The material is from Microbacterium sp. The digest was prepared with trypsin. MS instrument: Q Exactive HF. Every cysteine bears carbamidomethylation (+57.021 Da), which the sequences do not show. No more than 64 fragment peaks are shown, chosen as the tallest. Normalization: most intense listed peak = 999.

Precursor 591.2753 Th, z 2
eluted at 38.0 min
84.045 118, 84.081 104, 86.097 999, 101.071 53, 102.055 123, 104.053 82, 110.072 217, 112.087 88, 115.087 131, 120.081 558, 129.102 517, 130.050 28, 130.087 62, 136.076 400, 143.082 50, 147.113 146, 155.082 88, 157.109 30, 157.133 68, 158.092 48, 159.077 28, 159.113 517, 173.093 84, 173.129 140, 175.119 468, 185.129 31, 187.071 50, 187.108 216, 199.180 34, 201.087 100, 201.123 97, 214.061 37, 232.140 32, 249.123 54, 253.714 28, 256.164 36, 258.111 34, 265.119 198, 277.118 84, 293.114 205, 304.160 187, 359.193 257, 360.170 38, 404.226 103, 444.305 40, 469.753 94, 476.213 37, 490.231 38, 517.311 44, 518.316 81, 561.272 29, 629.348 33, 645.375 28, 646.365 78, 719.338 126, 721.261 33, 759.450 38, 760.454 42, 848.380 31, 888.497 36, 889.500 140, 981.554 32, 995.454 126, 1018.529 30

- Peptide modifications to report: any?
  No modifications to list.

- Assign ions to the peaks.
  imm E-H2O 84.045
imm K-NH3 84.081
imm E 102.055
imm M 104.053
imm F 120.081
y1-H2O 129.102
y1-NH3 130.087
y1 147.113
a2 159.113
b2 187.108
y3 359.193
y7^2 360.170
y4 490.231
y5 561.272
y7 719.338
y8 848.380
y9 995.454

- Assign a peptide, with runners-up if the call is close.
  SVFESAAMPDK - 90%